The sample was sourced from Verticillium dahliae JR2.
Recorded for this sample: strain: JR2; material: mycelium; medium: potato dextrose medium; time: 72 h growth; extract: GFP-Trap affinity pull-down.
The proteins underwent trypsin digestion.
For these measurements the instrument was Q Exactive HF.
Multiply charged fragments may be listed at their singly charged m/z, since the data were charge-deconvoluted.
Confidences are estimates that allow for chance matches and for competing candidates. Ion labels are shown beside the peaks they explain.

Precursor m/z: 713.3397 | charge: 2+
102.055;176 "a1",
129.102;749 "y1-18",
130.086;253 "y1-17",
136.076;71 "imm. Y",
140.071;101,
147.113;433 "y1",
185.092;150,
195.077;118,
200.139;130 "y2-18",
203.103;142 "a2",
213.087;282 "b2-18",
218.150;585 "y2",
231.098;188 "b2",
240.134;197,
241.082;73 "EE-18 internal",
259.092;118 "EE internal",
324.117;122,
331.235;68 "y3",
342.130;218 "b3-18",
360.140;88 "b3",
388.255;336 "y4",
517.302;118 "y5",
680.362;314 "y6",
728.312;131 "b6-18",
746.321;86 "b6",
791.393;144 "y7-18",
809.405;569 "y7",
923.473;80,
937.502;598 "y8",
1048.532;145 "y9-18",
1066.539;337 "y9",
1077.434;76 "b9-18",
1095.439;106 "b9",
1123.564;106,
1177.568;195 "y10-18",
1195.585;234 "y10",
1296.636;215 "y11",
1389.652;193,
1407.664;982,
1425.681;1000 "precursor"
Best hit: ETEEKEYEGLAK (confident)
Molecular formula: C61H96N14O25
Calculated monoisotopic mass: 1424.6671 Da
Residues the ladder does not order: none